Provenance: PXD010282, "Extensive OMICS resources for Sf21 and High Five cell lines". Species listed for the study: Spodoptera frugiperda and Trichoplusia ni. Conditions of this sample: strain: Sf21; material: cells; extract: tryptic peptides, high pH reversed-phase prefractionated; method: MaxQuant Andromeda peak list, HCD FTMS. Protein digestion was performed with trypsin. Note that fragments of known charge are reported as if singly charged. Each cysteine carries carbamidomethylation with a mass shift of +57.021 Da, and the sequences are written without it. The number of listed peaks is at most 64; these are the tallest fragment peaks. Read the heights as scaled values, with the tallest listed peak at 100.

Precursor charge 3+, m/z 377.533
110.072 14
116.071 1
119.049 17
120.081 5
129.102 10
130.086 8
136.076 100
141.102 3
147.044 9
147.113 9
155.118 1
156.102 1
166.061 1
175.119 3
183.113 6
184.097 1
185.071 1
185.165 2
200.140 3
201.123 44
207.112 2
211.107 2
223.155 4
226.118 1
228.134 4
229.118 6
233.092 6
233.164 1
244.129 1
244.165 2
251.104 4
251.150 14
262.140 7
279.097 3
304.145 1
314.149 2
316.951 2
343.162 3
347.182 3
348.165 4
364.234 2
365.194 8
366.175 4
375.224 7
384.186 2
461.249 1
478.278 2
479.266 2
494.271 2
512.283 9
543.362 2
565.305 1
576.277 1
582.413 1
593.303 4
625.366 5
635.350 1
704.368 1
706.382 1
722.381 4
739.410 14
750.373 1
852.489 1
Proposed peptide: YDLNLHLDK [very high]
Molecular formula: C51H79N13O16
Monoisotopic mass: 1129.5768 Da
Intensity explained: 75%
Cleavages seen: 7 of 8
Residues the ladder does not order: Y1-D2
Peak annotations: 136.076 (immonium Y) | 201.123 (DL-CO internal) | 110.072 (immonium H) | 251.150 (LH internal) | 739.410 (y6) | 129.102 (y1-H2O) | 147.113 (y1) | 512.283 (y4) | 130.086 (y1-NH3) | 365.194 (NLH internal) | 375.224 (y3) | 262.140 (y2) | 229.118 (DL internal) | 625.366 (y5) | 722.381 (y6-NH3) | 251.104 (a2) | 366.175 (HLD internal) | 223.155 (LH-CO internal) | 228.134 (LN internal) | 343.162 (DLN internal) | 200.140 (LN-CO internal) | 279.097 (b2) | 478.278 (LNLH internal) | 364.234 (LHL internal) | 494.271 (y4-H2O) | 852.489 (y7) | 244.129 (y2-H2O)